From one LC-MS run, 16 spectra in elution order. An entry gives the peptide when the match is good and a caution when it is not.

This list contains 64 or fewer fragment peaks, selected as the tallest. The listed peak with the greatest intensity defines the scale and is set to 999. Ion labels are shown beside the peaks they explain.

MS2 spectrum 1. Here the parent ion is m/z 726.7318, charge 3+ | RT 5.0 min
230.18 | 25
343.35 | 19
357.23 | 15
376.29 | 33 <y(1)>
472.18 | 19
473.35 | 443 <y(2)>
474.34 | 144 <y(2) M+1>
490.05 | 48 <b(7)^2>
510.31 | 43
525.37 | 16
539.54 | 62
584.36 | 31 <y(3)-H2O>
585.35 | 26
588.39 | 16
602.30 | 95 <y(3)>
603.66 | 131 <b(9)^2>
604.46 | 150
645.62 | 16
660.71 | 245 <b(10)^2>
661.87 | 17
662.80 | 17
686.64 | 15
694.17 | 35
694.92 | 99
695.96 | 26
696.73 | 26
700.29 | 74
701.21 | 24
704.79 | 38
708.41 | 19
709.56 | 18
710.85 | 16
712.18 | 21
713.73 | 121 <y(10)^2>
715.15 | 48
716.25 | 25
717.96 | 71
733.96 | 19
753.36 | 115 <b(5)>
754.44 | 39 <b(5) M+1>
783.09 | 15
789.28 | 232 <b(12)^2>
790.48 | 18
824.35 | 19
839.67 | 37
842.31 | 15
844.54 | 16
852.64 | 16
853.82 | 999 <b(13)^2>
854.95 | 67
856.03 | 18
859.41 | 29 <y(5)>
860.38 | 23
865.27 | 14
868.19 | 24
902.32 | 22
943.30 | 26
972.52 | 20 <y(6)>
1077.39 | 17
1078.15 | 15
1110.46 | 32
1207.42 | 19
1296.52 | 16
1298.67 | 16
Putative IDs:
#1 [+229.1629]-LHSGEPQVELEQEPK[+229.1629]: 0.99
Modified residues: a TMT 6/10/11-plex tag on the N-terminus and a TMT 6/10/11-plex tag on K15 | Elemental formula: C90[13C]8H158N22[15N]2O31 | Calculated monoisotopic mass: 2177.1734 Da | Intensity explained: 65% | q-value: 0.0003

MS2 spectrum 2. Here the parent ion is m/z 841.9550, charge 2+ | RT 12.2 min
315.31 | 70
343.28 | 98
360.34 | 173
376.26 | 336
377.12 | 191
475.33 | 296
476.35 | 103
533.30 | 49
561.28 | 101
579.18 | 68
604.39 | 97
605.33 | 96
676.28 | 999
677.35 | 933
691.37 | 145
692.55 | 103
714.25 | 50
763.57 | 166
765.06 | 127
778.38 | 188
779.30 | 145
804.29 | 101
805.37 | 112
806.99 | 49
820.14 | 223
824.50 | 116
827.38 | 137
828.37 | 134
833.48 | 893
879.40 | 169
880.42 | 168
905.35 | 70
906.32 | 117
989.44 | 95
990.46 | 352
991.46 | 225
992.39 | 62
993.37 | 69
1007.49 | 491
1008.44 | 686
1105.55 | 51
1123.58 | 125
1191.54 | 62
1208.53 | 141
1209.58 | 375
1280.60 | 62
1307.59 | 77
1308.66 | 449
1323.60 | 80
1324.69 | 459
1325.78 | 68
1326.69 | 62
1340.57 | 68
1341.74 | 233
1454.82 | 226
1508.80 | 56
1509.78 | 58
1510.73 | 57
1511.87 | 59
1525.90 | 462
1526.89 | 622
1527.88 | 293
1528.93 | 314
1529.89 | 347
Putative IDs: unassigned

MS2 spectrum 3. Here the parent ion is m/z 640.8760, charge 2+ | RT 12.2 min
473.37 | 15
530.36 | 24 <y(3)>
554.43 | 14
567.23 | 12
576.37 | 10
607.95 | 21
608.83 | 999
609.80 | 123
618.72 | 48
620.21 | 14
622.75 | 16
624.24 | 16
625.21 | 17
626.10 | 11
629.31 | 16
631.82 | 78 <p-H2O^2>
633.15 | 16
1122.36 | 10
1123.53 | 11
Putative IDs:
#1 [+229.1629]-GFGM[+15.9949]IGPK[+229.1629]: 0.90
Modified residues: a TMT 6/10/11-plex tag on the N-terminus, oxidation on M4 and a TMT 6/10/11-plex tag on K8 | Elemental formula: C53[13C]8H99N11[15N]2O14S | Calculated monoisotopic mass: 1279.7364 Da | Intensity explained: 7% | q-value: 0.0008

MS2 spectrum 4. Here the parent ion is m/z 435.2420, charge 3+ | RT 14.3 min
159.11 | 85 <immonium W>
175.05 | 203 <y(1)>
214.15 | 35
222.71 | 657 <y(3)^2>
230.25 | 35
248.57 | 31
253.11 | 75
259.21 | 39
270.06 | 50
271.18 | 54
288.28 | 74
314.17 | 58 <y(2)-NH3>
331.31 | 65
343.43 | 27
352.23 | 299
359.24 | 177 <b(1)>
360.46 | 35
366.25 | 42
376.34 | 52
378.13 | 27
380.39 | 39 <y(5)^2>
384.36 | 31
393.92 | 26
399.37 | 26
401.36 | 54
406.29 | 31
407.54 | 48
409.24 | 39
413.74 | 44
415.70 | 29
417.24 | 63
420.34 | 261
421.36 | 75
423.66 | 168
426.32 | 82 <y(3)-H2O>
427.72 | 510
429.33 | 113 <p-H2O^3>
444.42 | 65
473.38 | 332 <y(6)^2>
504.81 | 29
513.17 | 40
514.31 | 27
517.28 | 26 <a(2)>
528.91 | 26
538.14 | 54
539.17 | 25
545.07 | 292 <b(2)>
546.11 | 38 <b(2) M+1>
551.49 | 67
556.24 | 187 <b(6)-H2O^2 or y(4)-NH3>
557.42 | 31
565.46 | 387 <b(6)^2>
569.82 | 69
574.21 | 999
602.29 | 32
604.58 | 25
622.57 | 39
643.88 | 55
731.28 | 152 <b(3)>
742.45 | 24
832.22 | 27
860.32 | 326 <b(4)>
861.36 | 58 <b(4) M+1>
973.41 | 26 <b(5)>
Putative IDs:
#1 [+229.1629]-EWWELRR: 0.99
Modified residues: a TMT 6/10/11-plex tag on the N-terminus | Elemental formula: C58[13C]4H91N16[15N]O14 | Calculated monoisotopic mass: 1302.7036 Da | Intensity explained: 45% | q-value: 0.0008

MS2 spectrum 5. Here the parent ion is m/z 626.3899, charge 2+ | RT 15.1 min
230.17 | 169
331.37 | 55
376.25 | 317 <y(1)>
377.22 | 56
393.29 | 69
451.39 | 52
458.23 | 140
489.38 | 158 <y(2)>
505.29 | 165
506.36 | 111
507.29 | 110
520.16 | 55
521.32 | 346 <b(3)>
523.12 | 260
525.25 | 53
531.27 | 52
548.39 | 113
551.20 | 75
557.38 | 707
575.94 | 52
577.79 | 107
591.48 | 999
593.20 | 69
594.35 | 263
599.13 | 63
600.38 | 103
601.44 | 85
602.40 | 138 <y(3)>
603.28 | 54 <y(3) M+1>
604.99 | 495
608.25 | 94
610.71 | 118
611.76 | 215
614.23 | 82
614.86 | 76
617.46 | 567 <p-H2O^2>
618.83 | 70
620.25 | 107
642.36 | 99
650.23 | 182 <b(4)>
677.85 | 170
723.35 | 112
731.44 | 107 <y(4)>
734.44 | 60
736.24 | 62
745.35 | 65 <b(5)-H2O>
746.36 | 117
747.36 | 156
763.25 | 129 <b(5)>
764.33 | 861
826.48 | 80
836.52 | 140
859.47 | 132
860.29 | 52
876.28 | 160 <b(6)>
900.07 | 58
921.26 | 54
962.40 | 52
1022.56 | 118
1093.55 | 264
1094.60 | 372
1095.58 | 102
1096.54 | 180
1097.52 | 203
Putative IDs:
#1 [+229.1629]-FGSELIK[+229.1629]: 0.75
#2 something unlisted: 0.25

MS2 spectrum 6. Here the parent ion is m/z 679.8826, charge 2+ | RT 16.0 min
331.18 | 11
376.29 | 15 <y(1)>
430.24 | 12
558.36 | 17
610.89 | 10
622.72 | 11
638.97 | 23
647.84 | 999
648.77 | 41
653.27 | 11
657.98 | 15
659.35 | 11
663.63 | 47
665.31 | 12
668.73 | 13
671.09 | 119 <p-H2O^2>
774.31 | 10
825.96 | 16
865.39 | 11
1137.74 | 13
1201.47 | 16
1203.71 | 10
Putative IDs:
#1 [+229.1629]-TVQMM[+15.9949]FK[+229.1629]: 0.60
#2 [+229.1629]-TVQM[+15.9949]MFK[+229.1629]: 0.30
The site of the modification is ambiguous.

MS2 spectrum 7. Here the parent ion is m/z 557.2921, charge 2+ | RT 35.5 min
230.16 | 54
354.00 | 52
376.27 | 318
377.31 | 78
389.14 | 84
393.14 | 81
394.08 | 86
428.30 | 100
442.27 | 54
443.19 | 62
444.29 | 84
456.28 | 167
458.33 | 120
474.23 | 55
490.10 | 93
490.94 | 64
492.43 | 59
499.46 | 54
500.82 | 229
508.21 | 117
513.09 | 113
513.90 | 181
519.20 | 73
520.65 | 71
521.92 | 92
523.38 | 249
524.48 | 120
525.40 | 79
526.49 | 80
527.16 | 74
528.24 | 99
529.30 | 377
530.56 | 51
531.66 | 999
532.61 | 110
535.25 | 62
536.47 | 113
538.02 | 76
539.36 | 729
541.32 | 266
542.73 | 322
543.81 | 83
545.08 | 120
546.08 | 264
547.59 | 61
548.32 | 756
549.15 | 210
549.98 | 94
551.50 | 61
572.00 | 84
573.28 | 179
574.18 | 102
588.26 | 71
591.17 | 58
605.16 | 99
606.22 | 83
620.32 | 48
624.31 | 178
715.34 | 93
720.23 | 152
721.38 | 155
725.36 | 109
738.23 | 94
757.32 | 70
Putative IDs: no reliable match

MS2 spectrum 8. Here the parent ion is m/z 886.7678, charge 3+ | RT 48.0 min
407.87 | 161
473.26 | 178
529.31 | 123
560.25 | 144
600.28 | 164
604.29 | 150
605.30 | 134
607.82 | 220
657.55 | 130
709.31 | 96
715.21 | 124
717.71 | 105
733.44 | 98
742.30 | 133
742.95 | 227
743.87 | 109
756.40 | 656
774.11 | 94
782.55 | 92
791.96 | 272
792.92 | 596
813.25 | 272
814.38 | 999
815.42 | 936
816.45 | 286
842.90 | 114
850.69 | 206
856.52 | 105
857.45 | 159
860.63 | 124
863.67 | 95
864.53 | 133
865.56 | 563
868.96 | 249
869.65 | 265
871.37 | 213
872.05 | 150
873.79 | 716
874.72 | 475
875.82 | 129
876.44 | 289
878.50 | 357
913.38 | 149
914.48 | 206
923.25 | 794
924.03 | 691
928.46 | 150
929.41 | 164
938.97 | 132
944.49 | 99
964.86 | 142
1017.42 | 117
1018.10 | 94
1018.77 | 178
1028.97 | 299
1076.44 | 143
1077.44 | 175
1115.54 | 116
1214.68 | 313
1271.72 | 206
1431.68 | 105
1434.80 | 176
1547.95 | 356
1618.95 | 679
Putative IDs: no confident match

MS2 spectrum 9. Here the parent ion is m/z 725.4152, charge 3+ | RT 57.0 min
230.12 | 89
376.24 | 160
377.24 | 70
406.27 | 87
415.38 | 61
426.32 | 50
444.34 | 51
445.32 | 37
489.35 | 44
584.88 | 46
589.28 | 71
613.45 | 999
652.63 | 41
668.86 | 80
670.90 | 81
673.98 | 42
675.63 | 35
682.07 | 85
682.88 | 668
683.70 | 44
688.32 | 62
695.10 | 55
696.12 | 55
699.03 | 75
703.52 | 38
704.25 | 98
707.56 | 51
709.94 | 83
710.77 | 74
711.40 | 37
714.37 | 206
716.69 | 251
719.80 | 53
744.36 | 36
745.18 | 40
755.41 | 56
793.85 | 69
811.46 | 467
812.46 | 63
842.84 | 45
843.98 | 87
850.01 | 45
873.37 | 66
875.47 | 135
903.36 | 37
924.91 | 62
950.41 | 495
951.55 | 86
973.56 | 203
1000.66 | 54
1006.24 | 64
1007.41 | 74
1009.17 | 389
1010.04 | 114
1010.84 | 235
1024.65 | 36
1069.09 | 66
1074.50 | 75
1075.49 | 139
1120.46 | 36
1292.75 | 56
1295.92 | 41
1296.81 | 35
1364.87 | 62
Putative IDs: no confident match

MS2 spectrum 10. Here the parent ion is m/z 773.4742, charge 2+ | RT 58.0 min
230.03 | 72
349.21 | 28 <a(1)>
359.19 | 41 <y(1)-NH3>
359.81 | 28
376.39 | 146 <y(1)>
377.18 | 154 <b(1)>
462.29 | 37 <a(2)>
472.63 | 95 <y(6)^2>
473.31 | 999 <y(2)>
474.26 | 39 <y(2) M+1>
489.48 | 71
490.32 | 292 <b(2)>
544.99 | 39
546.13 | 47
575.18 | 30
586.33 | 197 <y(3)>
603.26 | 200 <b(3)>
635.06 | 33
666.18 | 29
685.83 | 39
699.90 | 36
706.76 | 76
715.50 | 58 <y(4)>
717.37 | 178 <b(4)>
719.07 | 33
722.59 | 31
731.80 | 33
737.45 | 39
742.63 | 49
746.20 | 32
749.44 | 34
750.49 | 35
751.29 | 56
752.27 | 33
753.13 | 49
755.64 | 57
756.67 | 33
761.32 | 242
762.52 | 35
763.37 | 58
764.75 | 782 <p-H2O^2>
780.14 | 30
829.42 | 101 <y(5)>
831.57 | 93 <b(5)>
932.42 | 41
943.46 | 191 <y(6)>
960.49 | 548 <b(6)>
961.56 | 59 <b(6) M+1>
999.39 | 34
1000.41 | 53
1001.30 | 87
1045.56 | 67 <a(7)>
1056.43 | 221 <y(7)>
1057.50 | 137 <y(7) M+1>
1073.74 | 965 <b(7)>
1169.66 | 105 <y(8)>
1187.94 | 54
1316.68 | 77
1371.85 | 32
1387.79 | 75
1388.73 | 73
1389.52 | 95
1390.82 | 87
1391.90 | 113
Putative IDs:
#1 [+229.1629]-FLLNNEIPK[+229.1629]: 0.99
Modified residues: a TMT 6/10/11-plex tag on the N-terminus and a TMT 6/10/11-plex tag on K9 | Elemental formula: C67[13C]8H122N14[15N]2O18 | Calculated monoisotopic mass: 1544.9332 Da | Intensity explained: 72% | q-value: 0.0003

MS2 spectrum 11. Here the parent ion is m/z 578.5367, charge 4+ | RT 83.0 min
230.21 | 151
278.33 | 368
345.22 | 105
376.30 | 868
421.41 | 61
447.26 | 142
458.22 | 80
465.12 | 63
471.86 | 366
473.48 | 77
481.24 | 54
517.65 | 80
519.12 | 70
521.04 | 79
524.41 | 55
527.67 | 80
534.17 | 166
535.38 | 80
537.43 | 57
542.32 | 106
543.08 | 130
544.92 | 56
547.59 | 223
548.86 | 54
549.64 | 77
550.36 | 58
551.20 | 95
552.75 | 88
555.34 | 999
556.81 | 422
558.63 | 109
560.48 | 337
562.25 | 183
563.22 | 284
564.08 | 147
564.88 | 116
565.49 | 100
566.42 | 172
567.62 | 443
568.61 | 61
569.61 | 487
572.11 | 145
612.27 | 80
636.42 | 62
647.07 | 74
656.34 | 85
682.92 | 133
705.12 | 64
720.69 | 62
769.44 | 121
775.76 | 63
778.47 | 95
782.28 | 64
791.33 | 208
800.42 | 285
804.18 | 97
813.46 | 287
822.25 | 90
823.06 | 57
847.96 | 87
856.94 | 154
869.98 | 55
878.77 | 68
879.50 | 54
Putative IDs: no peptide assigned

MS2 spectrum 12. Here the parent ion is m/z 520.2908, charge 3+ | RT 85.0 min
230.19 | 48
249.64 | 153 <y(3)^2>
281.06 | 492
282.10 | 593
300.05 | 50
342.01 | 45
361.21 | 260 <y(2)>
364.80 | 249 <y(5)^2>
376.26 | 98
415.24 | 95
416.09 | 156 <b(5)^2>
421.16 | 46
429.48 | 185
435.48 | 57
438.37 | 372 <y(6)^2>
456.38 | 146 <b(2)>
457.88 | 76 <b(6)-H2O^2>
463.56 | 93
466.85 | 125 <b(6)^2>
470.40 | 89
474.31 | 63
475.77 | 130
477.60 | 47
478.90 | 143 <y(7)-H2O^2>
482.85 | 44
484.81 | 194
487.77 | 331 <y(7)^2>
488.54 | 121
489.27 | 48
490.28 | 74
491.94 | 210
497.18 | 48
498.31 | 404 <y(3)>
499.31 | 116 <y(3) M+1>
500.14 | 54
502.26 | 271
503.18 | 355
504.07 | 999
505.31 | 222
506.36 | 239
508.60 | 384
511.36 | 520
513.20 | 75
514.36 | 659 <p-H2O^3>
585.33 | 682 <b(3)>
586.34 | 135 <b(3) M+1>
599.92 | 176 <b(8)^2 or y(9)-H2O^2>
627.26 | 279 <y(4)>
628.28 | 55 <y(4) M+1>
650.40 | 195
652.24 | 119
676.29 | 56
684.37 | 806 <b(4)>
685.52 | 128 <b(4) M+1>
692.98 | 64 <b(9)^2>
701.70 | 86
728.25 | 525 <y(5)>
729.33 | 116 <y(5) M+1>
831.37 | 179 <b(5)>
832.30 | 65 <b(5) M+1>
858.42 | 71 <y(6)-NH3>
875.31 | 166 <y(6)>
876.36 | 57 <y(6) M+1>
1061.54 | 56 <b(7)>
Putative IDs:
#1 [+229.1629]-LLEVFTEHWR: 0.99
Modified residues: a TMT 6/10/11-plex tag on the N-terminus | Elemental formula: C71[13C]4H112N17[15N]O18 | Calculated monoisotopic mass: 1557.8507 Da | Intensity explained: 51% | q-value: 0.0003

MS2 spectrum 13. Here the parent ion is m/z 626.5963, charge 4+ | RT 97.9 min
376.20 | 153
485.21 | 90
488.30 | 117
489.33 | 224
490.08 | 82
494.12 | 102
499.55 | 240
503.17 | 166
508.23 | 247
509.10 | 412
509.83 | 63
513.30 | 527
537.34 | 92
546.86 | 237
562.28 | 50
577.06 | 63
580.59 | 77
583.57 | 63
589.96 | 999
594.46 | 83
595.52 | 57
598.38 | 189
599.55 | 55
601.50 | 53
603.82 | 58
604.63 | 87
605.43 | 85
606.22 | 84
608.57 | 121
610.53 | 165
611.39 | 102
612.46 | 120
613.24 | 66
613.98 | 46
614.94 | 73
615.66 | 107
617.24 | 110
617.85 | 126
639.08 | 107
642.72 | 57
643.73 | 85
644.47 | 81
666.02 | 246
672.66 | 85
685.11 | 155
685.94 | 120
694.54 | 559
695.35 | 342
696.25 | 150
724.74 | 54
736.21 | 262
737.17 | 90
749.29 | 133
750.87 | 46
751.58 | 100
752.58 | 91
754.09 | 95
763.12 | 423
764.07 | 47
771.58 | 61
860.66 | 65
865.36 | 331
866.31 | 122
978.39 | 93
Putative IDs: unidentified

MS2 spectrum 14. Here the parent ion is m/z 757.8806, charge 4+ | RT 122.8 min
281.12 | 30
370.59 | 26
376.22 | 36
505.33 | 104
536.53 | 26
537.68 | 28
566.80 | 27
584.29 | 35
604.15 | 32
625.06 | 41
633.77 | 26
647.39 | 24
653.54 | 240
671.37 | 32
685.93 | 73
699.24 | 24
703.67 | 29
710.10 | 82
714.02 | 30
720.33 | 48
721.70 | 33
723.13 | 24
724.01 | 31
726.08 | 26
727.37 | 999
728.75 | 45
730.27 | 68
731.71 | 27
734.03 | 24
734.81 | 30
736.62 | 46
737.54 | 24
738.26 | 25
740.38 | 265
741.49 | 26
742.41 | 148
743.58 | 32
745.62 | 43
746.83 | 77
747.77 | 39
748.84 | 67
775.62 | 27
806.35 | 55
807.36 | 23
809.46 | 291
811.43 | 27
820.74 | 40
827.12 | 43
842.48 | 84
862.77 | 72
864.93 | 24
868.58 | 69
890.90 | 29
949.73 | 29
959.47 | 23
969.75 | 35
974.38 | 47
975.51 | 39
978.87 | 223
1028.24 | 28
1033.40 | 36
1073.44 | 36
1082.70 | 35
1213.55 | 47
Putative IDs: unassigned

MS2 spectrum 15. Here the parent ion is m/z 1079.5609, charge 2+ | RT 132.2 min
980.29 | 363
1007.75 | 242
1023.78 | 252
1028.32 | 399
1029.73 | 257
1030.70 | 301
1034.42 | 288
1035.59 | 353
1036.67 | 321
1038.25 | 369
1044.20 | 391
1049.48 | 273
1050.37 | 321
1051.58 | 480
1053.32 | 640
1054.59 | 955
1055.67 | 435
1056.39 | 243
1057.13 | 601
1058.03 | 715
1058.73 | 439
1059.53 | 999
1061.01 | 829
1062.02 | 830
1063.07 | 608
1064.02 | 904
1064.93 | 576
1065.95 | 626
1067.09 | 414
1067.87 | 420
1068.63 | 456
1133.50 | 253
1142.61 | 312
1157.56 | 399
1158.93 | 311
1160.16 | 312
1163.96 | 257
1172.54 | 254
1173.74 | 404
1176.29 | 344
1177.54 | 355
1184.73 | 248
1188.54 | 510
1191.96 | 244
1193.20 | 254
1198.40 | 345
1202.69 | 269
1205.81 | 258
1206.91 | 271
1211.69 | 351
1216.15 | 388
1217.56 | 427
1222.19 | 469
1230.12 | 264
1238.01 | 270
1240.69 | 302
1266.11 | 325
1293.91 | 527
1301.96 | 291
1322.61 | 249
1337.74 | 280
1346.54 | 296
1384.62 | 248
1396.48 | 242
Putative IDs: unassigned

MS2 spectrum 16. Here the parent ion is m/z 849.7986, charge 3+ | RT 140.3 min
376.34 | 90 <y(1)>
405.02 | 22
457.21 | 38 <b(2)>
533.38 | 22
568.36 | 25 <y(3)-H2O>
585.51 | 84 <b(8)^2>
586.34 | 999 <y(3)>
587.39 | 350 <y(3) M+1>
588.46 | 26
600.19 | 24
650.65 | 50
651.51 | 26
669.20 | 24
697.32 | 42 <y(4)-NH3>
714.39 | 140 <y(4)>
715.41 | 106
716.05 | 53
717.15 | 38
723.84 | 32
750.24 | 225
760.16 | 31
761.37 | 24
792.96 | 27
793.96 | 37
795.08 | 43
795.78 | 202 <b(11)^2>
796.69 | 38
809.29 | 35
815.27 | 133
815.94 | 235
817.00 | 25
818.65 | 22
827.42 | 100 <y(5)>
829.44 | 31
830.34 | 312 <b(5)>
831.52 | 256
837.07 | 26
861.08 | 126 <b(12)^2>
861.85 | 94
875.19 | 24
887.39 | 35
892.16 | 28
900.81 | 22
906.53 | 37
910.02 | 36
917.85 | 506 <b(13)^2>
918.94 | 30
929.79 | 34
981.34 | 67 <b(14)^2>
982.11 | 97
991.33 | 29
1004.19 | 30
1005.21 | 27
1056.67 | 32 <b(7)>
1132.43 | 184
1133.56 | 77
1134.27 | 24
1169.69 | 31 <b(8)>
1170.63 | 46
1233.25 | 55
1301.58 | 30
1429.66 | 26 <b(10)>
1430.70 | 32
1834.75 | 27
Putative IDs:
#1 [+229.1629]-VQPYLPELMEC[+57.0215]MLQPLK[+229.1629]: 0.99
Modified residues: a TMT 6/10/11-plex tag on the N-terminus, carbamidomethylation on C11 and a TMT 6/10/11-plex tag on K17 | Elemental formula: C110[13C]8H193N23[15N]2O30S3 | Calculated monoisotopic mass: 2546.3716 Da | Intensity explained: 55% | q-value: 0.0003

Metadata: The sample under study is from Mus musculus. Recorded for this sample: material: liver; strain: Collaborative Cross inbred strains (mixed); mixed: 10 Collaborative Cross mice of both sexes plus pooled reference channel. Digested with trypsin. The spectra come from Orbitrap Fusion Lumos, and fragmentation was by CID. MS2 resolution: low (0.5 m/z tolerance).